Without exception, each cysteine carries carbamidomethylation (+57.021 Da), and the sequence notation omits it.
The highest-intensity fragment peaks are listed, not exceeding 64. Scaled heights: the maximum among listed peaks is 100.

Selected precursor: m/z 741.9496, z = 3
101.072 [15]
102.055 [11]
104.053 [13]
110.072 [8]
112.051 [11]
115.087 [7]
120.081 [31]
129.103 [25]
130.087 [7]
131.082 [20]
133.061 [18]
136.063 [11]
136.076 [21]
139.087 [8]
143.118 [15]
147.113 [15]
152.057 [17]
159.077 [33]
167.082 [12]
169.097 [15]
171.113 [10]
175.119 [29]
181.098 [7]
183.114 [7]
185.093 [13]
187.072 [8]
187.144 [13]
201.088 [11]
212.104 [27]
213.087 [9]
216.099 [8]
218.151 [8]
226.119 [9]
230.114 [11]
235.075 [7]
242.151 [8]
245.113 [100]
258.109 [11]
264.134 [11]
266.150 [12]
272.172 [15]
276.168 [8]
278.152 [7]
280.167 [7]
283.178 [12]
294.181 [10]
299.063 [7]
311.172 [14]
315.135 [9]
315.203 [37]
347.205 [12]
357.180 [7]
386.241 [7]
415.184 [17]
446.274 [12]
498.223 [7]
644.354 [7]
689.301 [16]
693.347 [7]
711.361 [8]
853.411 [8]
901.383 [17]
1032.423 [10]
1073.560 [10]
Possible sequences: {"SAASQEDNSGFMT[Phospho]EY[Phospho]VATR": 0.95}
PTMs: phosphorylation on T13 and phosphorylation on Y15
Formula: C85H132N24O40P2S
Precursor error: +1.8 ppm
Matched intensity: 32%
Bonds covered: 7 of 18
Peaks accounted for:
101.072 [15] imm(Q)
102.055 [11] imm(E)
104.053 [13] imm(M)
110.072 [8] unknown
112.051 [11] unknown
115.087 [7] unknown
120.081 [31] imm(F)
129.103 [25] unknown
130.087 [7] unknown
131.082 [20] a2
133.061 [18] unknown
136.063 [11] unknown
136.076 [21] imm(Y)
139.087 [8] unknown
143.118 [15] unknown
147.113 [15] unknown
152.057 [17] unknown
159.077 [33] b2
167.082 [12] unknown
169.097 [15] unknown
171.113 [10] unknown
175.119 [29] y1
181.098 [7] unknown
183.114 [7] unknown
185.093 [13] unknown
187.072 [8] unknown
187.144 [13] unknown
201.088 [11] unknown
212.104 [27] b3-H2O
213.087 [9] unknown
216.099 [8] unknown
218.151 [8] unknown
226.119 [9] unknown
230.114 [11] b3
235.075 [7] unknown
242.151 [8] unknown
245.113 [100] unknown
258.109 [11] unknown
264.134 [11] unknown
266.150 [12] unknown
272.172 [15] unknown
276.168 [8] y2
278.152 [7] unknown
280.167 [7] unknown
283.178 [12] unknown
294.181 [10] unknown
299.063 [7] unknown
311.172 [14] unknown
315.135 [9] unknown
315.203 [37] unknown
347.205 [12] y3
357.180 [7] unknown
386.241 [7] unknown
415.184 [17] unknown
446.274 [12] y4
498.223 [7] unknown
644.354 [7] unknown
689.301 [16] y5
693.347 [7] unknown
711.361 [8] unknown
853.411 [8] unknown
901.383 [17] y7-H3PO4
1032.423 [10] y8-H3PO4
1073.560 [10] unknown

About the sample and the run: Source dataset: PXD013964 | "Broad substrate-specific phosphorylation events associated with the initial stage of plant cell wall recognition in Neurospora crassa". In terms of species, the sample is from Neurospora crassa. Conditions of this sample: strain: FGSC 2489; genotype: wild type; medium: Vogel's salts, pre-grown on 2% sucrose; treatment: D-galacturonic acid + L-rhamnose; dose: 1 mM each; time: 2 minute; extract: IMAC phosphopeptide enrichment. The mass spectrometer was Q Exactive.